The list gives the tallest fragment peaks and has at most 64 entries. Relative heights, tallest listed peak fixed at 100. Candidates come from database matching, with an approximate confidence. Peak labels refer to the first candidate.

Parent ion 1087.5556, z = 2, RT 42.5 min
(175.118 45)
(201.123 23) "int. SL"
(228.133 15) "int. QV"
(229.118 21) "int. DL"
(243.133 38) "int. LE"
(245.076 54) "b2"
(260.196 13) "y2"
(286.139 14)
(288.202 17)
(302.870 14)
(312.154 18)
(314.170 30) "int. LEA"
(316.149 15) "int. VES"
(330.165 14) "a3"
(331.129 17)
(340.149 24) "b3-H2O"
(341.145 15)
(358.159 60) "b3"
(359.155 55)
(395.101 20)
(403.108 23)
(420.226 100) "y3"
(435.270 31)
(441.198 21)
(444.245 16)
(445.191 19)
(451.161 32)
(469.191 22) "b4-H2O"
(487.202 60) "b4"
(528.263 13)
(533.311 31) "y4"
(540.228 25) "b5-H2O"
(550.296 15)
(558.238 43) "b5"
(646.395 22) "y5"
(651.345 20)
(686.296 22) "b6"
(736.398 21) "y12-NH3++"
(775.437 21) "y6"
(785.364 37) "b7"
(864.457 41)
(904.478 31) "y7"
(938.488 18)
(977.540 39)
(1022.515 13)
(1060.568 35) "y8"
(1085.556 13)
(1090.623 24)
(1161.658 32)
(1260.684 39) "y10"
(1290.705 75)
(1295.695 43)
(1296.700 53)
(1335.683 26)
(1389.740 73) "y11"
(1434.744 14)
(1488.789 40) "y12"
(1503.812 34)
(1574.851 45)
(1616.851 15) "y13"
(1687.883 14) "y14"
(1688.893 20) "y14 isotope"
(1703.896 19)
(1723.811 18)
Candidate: [+42.0106]-SDLEAQVESLREELLC[+57.0215]LK
How sure: highly likely
Chemical formula: C92H156N24O34S | Monoisotopic mass: 2173.0936 Da | Share of listed intensity explained: 52% | Bond coverage: 14 of 17 | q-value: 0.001 | Protein match: Keratin, type I cuticular Ha4 (Krt34, Q9D646) | Taxon: Mus musculus | Observed mass: 2173.097 Da

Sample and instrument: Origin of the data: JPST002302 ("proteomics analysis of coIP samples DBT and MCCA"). In terms of species, the sample is from Mus musculus. Experimental condition: genotype: wild type; treatment: anti-MCCA antibody pull-down. Peptides were generated by digestion with trypsin. Acquisition: HCD on Q Exactive.